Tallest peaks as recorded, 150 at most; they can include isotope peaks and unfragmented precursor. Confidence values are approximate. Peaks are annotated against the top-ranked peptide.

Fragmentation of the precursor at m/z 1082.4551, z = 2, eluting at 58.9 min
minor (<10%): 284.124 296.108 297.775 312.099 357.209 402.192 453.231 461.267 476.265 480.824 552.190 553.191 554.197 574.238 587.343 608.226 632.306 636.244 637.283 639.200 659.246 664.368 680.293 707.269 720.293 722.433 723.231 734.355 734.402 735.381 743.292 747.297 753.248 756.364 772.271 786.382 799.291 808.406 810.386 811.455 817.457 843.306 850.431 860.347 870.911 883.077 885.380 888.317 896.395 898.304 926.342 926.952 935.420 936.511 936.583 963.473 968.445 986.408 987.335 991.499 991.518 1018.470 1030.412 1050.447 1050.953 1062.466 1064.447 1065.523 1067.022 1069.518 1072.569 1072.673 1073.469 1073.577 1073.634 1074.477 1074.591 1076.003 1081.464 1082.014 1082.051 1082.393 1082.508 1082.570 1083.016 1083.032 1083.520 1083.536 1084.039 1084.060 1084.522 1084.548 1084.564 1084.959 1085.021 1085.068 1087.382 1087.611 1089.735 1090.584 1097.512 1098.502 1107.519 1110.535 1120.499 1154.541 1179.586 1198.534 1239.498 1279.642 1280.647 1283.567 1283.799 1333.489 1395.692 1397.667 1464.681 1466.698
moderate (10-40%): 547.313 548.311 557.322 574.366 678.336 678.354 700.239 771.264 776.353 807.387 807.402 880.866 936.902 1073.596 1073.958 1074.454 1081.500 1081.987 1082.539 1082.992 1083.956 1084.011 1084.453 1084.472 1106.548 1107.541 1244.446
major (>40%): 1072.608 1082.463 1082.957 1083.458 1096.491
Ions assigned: 357.209 (y(3)-18), 476.265 (y(4)), 547.313 (y(5)), 553.191 (b(4)), 678.354 (y(6)), 700.239 (b(5)), 753.248 (b(6)-18), 771.264 (b(6)), 772.271 (b(6) M+1), 807.387 (y(7)), 935.420 (y(17)^2), 987.335 (b(8)), 991.518 (y(9)), 1073.469 (prec-18^2), 1073.958 (prec-17^2), 1074.454 (prec-17^2 M+1), 1082.463 (prec^2), 1106.548 (y(10)), 1244.446 (b(11)), 1464.681 (y(14))
Peptide call: YMEEM[+15.9949]ADTADAIEMATLDK
How sure: confident, 98%
Theoretical neutral mass: 2162.9058 Da
Mass error: -4.7 ppm
Bond coverage: 12 of 18
Organism: Homo sapiens
Precursor neutral mass: 2162.896 Da

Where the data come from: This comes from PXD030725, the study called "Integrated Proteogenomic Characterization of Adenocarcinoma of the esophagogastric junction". Biological source: Homo sapiens. Recorded for this sample: material: esophagogastric junction tissue. Proteolysis was carried out with trypsin. Which instrument? autoflex.